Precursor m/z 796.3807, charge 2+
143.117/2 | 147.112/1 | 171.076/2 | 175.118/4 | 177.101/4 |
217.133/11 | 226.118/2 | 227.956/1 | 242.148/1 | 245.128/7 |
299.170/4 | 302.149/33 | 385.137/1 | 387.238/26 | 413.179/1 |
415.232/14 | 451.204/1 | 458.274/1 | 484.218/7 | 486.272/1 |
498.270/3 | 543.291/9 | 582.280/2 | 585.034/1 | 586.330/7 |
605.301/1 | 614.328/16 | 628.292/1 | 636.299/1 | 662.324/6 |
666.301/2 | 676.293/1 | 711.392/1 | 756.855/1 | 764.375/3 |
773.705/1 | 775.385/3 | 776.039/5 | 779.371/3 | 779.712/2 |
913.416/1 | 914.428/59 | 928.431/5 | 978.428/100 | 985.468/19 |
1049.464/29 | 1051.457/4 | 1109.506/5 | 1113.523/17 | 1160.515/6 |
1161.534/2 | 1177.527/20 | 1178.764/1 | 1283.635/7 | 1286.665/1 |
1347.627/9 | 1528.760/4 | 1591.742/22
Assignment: PFGIQAPGGTSQM[+15.9949]ER (0.60); alternatively PFGIQAP[+15.9949]GGTSQMER (0.40)
These differ only in where the modification sits.
Source protein: Synaptopodin (SYNPO, Q8N3V7) | Protein's organism: Homo sapiens | Precursor neutral mass: 1590.747 Da
Assignments, taking the likeliest candidate: 978.43 is y9; 914.43 is y9-CH4SO; 302.15 is b3; 1049.46 is y10; 387.24 is a4; 1591.74 is precursor; 1177.53 is y11; 985.47 is y10-CH4SO; 1113.52 is y11-CH4SO; 614.33 is b6; 415.23 is b4; 217.13 is a2; 543.29 is b5; 1347.63 is y13; 245.13 is b2; 586.33 is a6; 1283.64 is y13-CH4SO; 299.17 is internal GIQ; 175.12 is y1; 764.38 is precursor-CH4SO++; 226.12 is internal APG; 242.15 is internal IQ

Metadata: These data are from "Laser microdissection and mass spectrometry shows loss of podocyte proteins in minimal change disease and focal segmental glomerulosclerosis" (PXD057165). Organism of origin: Homo sapiens. Conditions of this sample: material: kidney glomeruli (laser-microdissected, FFPE biopsy); clinical group: control (time zero kidney transplant). Enzyme used for proteolysis: trypsin. For these measurements the instrument was Q Exactive.